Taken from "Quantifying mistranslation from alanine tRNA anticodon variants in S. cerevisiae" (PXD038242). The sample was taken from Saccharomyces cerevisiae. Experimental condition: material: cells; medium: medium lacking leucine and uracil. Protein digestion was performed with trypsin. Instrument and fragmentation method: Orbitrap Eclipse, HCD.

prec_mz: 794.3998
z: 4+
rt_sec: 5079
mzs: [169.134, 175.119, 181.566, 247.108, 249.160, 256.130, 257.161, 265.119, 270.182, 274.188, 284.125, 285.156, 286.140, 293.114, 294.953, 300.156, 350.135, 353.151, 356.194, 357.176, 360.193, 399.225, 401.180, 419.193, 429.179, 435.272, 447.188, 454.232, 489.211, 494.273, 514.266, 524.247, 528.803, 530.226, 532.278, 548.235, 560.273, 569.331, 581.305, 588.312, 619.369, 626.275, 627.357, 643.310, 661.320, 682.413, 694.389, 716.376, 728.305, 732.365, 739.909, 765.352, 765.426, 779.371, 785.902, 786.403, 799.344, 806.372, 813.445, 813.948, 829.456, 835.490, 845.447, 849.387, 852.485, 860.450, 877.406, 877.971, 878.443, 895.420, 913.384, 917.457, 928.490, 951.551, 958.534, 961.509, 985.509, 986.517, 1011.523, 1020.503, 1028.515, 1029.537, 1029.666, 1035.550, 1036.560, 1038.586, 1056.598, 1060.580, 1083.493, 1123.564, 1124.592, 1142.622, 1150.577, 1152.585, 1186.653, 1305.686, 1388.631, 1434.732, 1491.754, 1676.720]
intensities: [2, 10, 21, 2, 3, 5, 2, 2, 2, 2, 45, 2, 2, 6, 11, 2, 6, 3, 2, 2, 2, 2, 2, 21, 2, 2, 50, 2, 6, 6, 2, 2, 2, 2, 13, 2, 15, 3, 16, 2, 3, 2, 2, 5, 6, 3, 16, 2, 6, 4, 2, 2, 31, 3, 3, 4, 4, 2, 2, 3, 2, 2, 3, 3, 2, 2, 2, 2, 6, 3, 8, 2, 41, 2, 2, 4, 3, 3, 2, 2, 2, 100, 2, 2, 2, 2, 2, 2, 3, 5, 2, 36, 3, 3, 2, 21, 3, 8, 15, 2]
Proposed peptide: LGVEK(ac)LSTVSPVFVC(cam)QSFAK(ac)NAGM(ox)YGER (tentative, 40%); else none of these (tentative, 60%)
Measured neutral mass: 3173.570 Da
Peak identities:
| m/z | ion |
|---|---|
| 175.119 | y1 +R |
| 524.247 | y4 +YGE |
| 728.305 | y6 +GM(ox) |
| 799.344 | y7 +A |
| 913.384 | y8 +N |
| 1083.493 | y9 +K(ac) |
| 1388.631 | y12 +SFA |
| 1676.720 | y14 +C(cam)Q |
| 270.182 | b3 +LGV |
| 399.225 | b4 +E |
| 569.331 | b5 +K(ac) |
| 682.413 | b6 +L |
| 1056.598 | b10 |
| 528.803 | b10(2+) |
| 849.387 | y8-CH4SO |
| 852.485 | b8-H2O |
| 951.551 | b9-H2O |
| 1038.586 | b10-H2O |
| 928.490 | b17-H2O(2+) |